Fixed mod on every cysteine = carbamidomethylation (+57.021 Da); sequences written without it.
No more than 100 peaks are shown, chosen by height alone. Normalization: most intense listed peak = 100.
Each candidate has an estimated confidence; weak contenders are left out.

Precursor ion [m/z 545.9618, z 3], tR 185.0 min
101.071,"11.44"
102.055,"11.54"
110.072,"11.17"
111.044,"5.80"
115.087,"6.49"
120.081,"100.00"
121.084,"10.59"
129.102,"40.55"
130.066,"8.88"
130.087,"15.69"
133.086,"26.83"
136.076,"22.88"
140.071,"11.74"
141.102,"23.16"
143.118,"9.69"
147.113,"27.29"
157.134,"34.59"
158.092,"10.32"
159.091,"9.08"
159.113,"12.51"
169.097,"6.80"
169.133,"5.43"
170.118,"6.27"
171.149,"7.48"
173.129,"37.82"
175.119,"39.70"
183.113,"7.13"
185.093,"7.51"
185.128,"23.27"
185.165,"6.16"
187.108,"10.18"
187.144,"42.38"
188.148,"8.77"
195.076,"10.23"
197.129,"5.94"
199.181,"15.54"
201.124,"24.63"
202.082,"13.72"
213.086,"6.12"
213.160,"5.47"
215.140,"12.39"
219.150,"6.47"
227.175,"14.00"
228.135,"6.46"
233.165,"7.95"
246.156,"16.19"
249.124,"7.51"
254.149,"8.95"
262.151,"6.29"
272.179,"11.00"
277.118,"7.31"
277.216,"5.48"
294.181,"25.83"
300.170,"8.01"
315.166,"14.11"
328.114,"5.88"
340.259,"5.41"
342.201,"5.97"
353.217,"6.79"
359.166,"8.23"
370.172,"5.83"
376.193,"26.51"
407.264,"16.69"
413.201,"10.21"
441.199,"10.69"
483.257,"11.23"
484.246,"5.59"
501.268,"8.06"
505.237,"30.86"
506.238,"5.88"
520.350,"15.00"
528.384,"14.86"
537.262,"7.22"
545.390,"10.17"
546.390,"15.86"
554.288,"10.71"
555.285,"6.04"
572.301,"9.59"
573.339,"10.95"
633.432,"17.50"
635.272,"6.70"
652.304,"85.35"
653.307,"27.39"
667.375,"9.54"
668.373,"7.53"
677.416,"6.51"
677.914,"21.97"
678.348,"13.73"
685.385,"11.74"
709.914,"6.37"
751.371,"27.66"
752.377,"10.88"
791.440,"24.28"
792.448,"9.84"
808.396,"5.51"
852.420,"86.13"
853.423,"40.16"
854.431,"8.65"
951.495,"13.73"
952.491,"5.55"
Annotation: 175.119 -> y1, 262.151 -> y2, 376.193 -> y3, 505.237 -> y4, 652.304 -> y5, 751.371 -> y6, 852.420 -> y7, 951.495 -> y8, 185.128 -> b2, 572.301 -> b6, 685.385 -> b7, 158.092 -> y1-NH3, 359.166 -> y3-NH3, 635.272 -> y5-NH3, 254.149 -> b3-H2O, 353.217 -> b4-H2O, 554.288 -> b6-H2O, 667.375 -> b7-H2O, 157.134 -> a2, 315.166 -> internal SNL, 102.055 -> Imm-E, 120.081 -> Imm-F, 121.084 -> Imm-F 13C, 506.238 -> y4 13C, 653.307 -> y5 13C, 668.373 -> b7-H2O 13C, 752.377 -> y6 13C, 853.423 -> y7 13C, 854.431 -> y7 13C2, 952.491 -> y8 13C
Proposed sequence: LASVSNLVTVFENSR
Match confidence: 99%
Modifications: none
Intensity explained: 45%
Bonds covered: 10 of 14
Protein: FYVE, RhoGEF and PH domain-containing protein 2 (FGD2, Q7Z6J4)
Protein positions: 9-23
Protein's organism: Homo sapiens
Neutral mass: 1634.864 Da
Residues the ladder does not order: L1-A2, S3-N6

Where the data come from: Species of origin: Homo sapiens. Experimental condition: material: peripheral blood mononuclear cells; treatment: untreated control; extract: cytoplasmic proteins; method: LC-MS/MS, Q Exactive. Peptides were produced with trypsin as the protease. The spectra were recorded with HCD fragmentation.